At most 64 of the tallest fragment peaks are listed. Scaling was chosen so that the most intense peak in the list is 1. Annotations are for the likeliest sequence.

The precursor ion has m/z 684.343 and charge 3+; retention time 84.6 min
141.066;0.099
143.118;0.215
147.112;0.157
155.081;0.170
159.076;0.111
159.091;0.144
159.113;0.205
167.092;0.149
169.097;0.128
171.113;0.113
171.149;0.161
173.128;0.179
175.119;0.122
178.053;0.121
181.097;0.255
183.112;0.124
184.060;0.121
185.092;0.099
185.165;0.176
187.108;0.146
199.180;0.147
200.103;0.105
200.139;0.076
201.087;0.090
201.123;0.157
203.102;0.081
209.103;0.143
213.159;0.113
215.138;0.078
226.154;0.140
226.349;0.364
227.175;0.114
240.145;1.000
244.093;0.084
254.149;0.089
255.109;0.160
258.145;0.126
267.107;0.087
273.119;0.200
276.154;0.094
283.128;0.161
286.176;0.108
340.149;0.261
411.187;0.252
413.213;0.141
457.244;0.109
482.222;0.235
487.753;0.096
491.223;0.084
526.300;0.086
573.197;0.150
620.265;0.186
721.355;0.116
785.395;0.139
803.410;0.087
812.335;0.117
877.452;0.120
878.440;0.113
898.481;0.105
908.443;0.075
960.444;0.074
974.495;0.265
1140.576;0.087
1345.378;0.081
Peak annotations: y8 (974.495); b2 (273.119); b5 (620.265); b2-H2O (255.109); y1 (147.112); y5 (721.355); y3 (457.244); y8^2 (487.753); b4 (491.223)
Assignment: [+57.0215]-NTFAEVTGLSPGVTYYFK
Confidence: toss-up, 40%

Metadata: The sample is from Homo sapiens. Tendon biopsies from patients with acute Achilles tendon rupture taken during surgical repair were profiled by label-free proteomics to find proteins prognostic of good versus poor 1-year patient-reported and functional outcome. The candidate eEF2 was then studied by gene silencing in fibroblasts. Sample conditions: material: Achilles tendon biopsy; clinical group: acute Achilles tendon rupture; method: C18 nanoLC, Q Exactive HF, data-dependent HCD. The enzyme used for digestion was trypsin. Fragmentation: HCD.